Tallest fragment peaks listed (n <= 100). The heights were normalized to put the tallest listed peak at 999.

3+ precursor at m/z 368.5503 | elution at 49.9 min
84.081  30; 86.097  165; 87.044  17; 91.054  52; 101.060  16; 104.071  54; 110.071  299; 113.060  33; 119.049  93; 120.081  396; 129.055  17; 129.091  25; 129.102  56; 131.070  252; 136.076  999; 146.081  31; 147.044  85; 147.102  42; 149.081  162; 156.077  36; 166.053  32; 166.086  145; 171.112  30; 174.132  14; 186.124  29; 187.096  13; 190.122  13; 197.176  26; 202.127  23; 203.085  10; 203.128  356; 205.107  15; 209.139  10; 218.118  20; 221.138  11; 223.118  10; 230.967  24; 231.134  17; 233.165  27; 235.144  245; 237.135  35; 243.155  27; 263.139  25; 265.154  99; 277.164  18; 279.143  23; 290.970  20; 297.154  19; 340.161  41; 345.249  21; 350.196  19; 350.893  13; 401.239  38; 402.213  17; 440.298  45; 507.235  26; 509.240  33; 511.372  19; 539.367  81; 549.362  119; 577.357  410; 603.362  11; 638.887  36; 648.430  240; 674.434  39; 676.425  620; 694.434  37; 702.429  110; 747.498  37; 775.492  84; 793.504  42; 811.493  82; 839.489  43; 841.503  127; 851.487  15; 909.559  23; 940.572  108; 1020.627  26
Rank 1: YVIRAVHVF
Posterior probability: 98%
Modified residues: none
Theoretical neutral mass: 1102.6287 Da
Precursor mass error: +0.3 ppm
Bonds covered: 6 of 8
Fragment matches: 86.097 Imm-L/I, 110.071 Imm-H, 120.081 Imm-F, 136.076 Imm-Y, 166.086 y1, 171.112 AV internal, 209.139 VH-CO internal, 235.144 a2, 237.135 VH internal, 263.139 b2, 265.154 y2, 402.213 y3, 440.298 VIRA internal, 603.362 b5, 674.434 a6, 702.429 b6, 811.493 a7, 839.489 b7, 841.503 y7, 940.572 y8

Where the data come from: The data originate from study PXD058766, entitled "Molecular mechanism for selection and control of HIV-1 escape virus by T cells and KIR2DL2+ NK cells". The study covers Homo sapiens and Human immunodeficiency virus 1. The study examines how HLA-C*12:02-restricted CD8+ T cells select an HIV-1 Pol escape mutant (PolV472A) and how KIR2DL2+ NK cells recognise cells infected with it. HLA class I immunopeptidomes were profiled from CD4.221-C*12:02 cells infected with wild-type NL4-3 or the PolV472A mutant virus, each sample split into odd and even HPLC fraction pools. Sample details: strain: CD4.221-C*12:02; material: B lymphoblastoid cells; treatment: HIV-1 NL4-3 PolV472A infection; genotype: virus Pol V472A mutant; time: 3 days post infection; extract: HLA class I peptides (W6/32 immunoprecipitation); fraction: odd fraction pool. The analysis was done without digesting the sample with a protease. MS instrument: Q Exactive HF.